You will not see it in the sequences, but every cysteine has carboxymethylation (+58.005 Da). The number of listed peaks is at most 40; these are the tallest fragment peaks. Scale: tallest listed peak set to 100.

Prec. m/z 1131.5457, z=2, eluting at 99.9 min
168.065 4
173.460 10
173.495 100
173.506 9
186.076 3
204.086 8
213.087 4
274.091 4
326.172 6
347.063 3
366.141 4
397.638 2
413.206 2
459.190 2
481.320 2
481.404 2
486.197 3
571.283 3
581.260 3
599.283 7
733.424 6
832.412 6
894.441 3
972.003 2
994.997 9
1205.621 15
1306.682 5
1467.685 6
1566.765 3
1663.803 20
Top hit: WSPDLPVCTPITCPPPPTPK
Chance of being right: 90%
Modifications: only the fixed ones
Molecular formula: C103H156N22O31S2
Calculated mass: 2261.0748 Da
Matched intensity: 37%
Backbone bonds with an ion: 9 of 19
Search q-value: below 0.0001
Protein's organism: Sus scrofa
Observed mass: 2261.077 Da
Order not shown by the fragments: W1-S2, P3-D4, P10-T12, P14-K20
Explained peaks:
| m/z | ion |
|---|---|
| 326.172 | internal PDL |
| 413.206 | internal SPDL |
| 459.190 | internal PVCT |
| 486.197 | b4 |
| 581.260 | b5-18 |
| 599.283 | b5 |
| 733.424 | y7 |
| 832.412 | y15^2+ |
| 894.441 | y8 |
| 994.997 | y18^2+ |
| 1205.621 | y11 |
| 1306.682 | y12 |
| 1467.685 | y13 |
| 1566.765 | y14 |
| 1663.803 | y15 |

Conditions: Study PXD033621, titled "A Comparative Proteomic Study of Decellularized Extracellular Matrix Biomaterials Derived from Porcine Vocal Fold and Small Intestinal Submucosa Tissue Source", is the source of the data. Sample organism: Sus scrofa. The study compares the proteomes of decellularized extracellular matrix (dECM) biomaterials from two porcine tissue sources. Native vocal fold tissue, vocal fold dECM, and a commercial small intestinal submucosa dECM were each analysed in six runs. Recorded for this sample: material: vocal fold; treatment: native (not decellularized). Proteins were proteolysed with trypsin. Mass spectrometer used: Orbitrap Fusion.